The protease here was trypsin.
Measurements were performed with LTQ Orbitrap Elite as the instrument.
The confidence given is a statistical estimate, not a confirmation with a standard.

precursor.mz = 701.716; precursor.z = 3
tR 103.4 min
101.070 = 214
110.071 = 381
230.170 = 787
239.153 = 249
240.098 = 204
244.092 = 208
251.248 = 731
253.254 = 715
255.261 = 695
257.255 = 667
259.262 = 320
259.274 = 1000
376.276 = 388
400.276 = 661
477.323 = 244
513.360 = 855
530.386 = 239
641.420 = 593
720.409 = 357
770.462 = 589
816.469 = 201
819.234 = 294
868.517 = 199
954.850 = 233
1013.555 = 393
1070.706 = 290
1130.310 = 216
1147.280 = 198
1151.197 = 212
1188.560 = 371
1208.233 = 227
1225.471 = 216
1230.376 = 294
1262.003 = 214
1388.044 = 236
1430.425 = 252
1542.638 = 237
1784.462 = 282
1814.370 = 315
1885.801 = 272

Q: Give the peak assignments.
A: y1+ +K[TMT6plex] 376.276; y2+ +T 477.323; y4+ +NE 720.409; b2+ +[TMT6plex]-GL 400.276; b3+ +I 513.360; b4+ +Q 641.420; b5+ +E 770.462; b7+ +QD 1013.555; y5-NH3+ 816.469; Q immonium 101.070; whole tag 230.170

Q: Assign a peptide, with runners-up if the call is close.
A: {"[TMT6plex]-GLIQEQDQELNETK[TMT6plex]": 0.99}

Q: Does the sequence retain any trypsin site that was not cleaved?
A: No missed sites.

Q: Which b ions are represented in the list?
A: b2, b3, b4, b5 and b7.

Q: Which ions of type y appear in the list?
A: y1, y2 and y4.

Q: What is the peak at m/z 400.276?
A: The ion b2+ accounts for m/z 400.276: the first 2 residues (GL), charge 1+.